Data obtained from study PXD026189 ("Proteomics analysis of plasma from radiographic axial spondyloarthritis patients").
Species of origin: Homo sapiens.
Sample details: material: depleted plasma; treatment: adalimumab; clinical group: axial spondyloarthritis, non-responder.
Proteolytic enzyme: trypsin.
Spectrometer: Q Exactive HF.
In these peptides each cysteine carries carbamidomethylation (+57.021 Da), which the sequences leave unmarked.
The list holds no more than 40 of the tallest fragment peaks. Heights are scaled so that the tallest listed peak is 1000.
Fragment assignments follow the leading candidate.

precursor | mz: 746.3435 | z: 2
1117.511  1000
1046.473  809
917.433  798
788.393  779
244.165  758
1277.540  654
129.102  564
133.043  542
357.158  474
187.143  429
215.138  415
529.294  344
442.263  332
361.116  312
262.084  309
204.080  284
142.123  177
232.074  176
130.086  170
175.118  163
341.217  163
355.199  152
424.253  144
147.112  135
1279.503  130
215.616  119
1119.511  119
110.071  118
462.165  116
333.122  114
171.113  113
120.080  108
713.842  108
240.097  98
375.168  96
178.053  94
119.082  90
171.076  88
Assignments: 147.112 is y1; 244.165 is y2; 442.263 is y4; 529.294 is y5; 788.393 is y7; 917.433 is y8; 1046.473 is y9; 1117.511 is y10; 1277.540 is y11; 215.138 is b2; 375.168 is b3; 129.102 is y1-H2O; 130.086 is y1-NH3; 424.253 is y4-H2O; 357.158 is b3-H2O; 187.143 is a2; 204.080 is internal CA-CO; 232.074 is internal CA; 262.084 is internal TC; 333.122 is internal TCA; 361.116 is internal CAE; 462.165 is internal TCAE; 133.043 is immonium C(cam)
Candidate: ITCAEEGW[+15.9949]SPTPK
Confidence: moderate
Observed mass: 1490.672 Da